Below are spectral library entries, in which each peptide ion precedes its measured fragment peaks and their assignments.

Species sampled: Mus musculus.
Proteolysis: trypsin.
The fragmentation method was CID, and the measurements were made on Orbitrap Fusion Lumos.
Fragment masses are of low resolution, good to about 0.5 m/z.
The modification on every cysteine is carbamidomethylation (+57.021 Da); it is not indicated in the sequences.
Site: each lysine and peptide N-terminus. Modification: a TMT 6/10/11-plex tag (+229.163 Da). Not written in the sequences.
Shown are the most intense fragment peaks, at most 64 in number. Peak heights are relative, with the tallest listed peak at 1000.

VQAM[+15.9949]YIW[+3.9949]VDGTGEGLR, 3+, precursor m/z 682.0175
338.36(102)
345.28(89) y3
376.29(79)
405.42(64)
419.98(292)
462.39(286)
474.28(67) y4
476.53(1000) b6++
528.34(76) b3
531.35(186) y5
532.32(74) y5 isotope
539.51(67)
547.54(165) y10++
571.34(182)
571.96(180)
591.54(60)
594.85(60) y11-H2O++
597.46(91)
611.51(132)
612.44(136)
618.45(89)
620.81(281) b8++
621.53(384)
632.57(120)
633.54(63)
646.43(60)
650.21(90)
654.59(67)
655.67(69)
661.02(67)
661.87(102)
664.52(217)
667.53(97)
669.83(66)
670.49(188)
672.17(60)
673.50(132)
675.41(155) b4
689.42(194) y7
690.34(88) y7 isotope
748.53(65) b11-H2O++
757.69(102) b11++
777.14(67)
786.29(150)
787.35(77)
804.44(726) y8
805.46(330) y8 isotope
806.44(77)
837.82(58)
838.55(415) b5
839.49(254) b5 isotope
843.56(61)
850.71(106) b13++
885.53(59) y9-H2O
903.53(301) y9
904.53(157) y9 isotope
935.88(118)
936.59(66)
951.56(402) b6
952.55(248) b6 isotope
953.53(75)
1075.64(95)
1093.62(242) y10
1094.57(200) y10 isotope
Conf.: good, 90%

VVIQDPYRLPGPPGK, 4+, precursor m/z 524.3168
230.16(27)
244.13(48)
265.75(49)
314.32(228) y4++
335.34(80)
357.19(43)
376.33(196) y1
377.28(40) y1 isotope
391.42(138) y6++
392.98(59)
403.96(24)
424.27(28)
428.32(140) b2
429.27(33) b2 isotope
433.35(62) y2
437.84(420) y10+++
438.96(31)
448.71(35)
463.53(24)
468.43(38)
473.35(28)
474.35(25)
476.24(131) y11+++
477.44(142)
484.65(39)
489.12(24)
490.18(30)
502.39(25)
505.36(146)
506.32(98)
507.11(44)
510.09(24)
513.13(120)
514.03(24)
515.44(105)
516.31(82)
530.39(264) y3
531.34(96) y3 isotope
534.26(37)
541.43(165) b3
542.38(59) b3 isotope
554.93(48)
598.09(63)
599.08(34)
607.65(35)
618.48(48)
619.38(26)
656.16(413) y10++
657.12(113)
658.02(48)
669.42(43) b4
713.67(228) y11++
714.55(46)
726.15(28)
734.74(1000) b11++
735.54(210)
781.50(52) y6
782.61(40)
783.58(28)
784.58(135) b5
785.61(51) b5 isotope
806.45(54)
896.50(27)
953.48(38)
Conf.: firm, 99%

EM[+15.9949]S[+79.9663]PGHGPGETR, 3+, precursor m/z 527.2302
171.09(13)
228.06(15)
276.16(111) y2
300.16(31)
321.16(40)
339.18(48)
357.23(13)
377.27(68) y7++
387.87(13)
396.24(39)
414.18(41)
419.81(34)
433.85(37) b6-H3PO4++
445.42(31)
450.70(12)
454.36(245) y9++
462.25(26)
467.48(19)
468.77(47)
473.55(198) b6-H2O++
479.28(15)
482.81(86) b6++
488.73(97) y10-H3PO4++
494.72(1000) parent-H3PO4+++
497.03(18)
499.91(16)
500.69(50)
505.99(294)
506.84(18)
509.21(93)
510.31(21)
511.31(59)
518.16(20)
518.80(10)
521.30(11)
559.31(49) y5
575.29(135) b3-H3PO4
576.23(27) b3-H3PO4 isotope
603.90(79) b10-H3PO4++
616.37(118) y6
617.36(24) y6 isotope
620.89(20)
632.28(15)
638.94(13)
643.95(16)
652.90(159) b10++
827.38(16)
Conf.: good, 95%

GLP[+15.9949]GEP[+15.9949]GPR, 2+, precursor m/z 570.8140
212.18(14)
230.20(37)
255.15(24) y2-NH3
269.15(10)
287.22(77) b1
372.34(115) a2
382.19(22) b2-H2O
400.33(210) b2
401.36(15) b2 isotope
407.34(11)
408.20(20)
425.28(172) y4-NH3
426.35(12) y4-NH3 isotope
442.27(889) y4
443.18(89) y4 isotope
513.36(12)
522.21(11)
531.95(13)
538.83(31)
539.84(14)
547.90(15)
549.76(49)
552.91(37)
562.05(37) parent-H2O++
671.47(161) a5
672.48(21)
698.83(25)
699.43(1000) b5
700.48(102) b5 isotope
724.42(13)
733.44(13)
741.41(225) y7
742.40(44) y7 isotope
812.49(11) b6
854.51(16)
869.52(53) b7
911.52(42)
965.53(12)
966.60(17) b8
982.55(136)
983.54(113)
984.55(58)
985.51(45)
986.50(46)
Conf.: good, 90%